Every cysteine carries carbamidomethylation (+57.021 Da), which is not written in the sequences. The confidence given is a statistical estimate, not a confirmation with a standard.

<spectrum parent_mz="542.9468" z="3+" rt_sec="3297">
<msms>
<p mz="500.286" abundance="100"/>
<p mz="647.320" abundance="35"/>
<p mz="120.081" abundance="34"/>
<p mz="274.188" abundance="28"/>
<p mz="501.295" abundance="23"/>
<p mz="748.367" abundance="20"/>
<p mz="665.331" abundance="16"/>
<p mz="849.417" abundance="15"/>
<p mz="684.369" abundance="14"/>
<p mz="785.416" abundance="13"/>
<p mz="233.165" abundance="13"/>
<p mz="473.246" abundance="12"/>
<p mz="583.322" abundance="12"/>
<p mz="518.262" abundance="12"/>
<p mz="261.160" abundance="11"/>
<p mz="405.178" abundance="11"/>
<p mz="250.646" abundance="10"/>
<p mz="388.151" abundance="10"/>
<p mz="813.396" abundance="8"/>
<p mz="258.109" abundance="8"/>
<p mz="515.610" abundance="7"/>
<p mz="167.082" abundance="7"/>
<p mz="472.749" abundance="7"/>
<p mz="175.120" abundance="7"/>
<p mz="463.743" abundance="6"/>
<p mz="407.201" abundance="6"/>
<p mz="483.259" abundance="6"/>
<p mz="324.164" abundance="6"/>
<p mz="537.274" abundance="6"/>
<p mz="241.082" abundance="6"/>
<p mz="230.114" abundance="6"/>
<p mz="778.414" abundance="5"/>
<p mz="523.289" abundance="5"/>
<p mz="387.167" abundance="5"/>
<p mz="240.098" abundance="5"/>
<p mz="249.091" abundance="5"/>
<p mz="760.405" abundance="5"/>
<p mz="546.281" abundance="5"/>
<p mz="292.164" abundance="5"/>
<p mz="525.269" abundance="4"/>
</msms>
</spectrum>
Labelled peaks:
175.120	y1
274.188	y2
500.286	y4
250.646	y4²⁺
647.320	y5
324.164	y5²⁺
748.367	y6
849.417	y7
258.109	b2
405.178	b3
518.262	b4
665.331	b5
778.414	b6
483.259	y4-NH3
583.322	y5-CH4SO
292.164	y5-CH4SO²⁺
684.369	y6-CH4SO
785.416	y7-CH4SO
472.749	y8-H2O²⁺
546.281	y9-H2O²⁺
240.098	b2-H2O
241.082	b2-NH3
387.167	b3-H2O
388.151	b3-NH3
760.405	b6-H2O
230.114	a2
537.274	precursor-NH3³⁺
233.165	internal FL-CO
249.091	internal TM(ox)
261.160	internal FL
120.081	immonium F
Possible peptides:
1. QEFLFLTTM(ox)PEVR, high, 99%
PTMs: oxidation on M9
Precursor error: +3.8 ppm
Cleavages seen: 10 of 12
Order not shown by the fragments: Q1-E2, P10-E11

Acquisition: organism=Homo sapiens. Proteolysis: trypsin. Fragmentation method: HCD.